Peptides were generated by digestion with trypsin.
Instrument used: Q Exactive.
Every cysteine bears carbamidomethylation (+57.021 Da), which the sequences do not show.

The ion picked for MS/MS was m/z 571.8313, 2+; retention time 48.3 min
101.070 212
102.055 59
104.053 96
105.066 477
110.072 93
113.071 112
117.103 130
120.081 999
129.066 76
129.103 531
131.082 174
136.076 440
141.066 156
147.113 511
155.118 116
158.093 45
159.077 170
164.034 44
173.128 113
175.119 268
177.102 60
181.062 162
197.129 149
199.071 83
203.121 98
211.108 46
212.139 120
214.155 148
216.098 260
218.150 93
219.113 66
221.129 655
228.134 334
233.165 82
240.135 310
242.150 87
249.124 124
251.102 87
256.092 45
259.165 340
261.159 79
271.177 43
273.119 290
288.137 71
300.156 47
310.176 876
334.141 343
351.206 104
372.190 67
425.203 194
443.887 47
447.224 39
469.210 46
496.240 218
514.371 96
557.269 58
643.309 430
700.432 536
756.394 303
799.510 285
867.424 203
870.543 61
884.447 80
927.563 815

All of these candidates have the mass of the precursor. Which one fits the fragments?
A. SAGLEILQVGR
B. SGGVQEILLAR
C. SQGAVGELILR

SQGAVGELILR, choice C.

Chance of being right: 0.99
Fragment matches: [(175.119, "y1"), (514.371, "y4"), (700.432, "y6"), (799.510, "y7"), (870.543, "y8"), (927.563, "y9"), (216.098, "b2"), (273.119, "b3"), (158.093, "y1-NH3"), (271.177, "y2-NH3"), (199.071, "b2-NH3"), (256.092, "b3-NH3"), (228.134, "internal GAV"), (300.156, "internal GEL"), (101.070, "immonium Q"), (102.055, "immonium E")]
Probably mixed in: GTVQIFADYK (2+), giving y1 147.113, b2 159.077, y2 310.176, y3 425.203, y4 496.240, y5 643.309, y6 756.394, y7 884.447